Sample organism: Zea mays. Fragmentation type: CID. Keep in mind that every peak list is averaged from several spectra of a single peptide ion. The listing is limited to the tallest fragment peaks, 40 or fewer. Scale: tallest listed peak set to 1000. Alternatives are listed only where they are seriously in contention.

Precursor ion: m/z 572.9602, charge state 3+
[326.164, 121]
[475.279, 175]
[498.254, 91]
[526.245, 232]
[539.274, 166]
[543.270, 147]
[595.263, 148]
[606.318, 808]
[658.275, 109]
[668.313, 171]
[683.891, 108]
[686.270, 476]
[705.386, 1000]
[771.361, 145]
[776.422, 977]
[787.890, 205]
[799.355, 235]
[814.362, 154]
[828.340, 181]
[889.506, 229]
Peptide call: AAPDLAEC[+57.0215]LAVMQSLK (confidence 99%)
Modified residues: carbamidomethylation on C8
Order taken from the database: P3-A6, Q13-K16
Peak assignments:
internal PDL 326.164
y4+ 475.279
internal PDLAE 526.245
b6+ 539.274
y5+ 606.318
b7+ 668.313
internal PDLAEC[+57.0215] 686.270
y6+ 705.386
y7+ 776.422
y14++ 787.890
b8+ 828.340
y8+ 889.506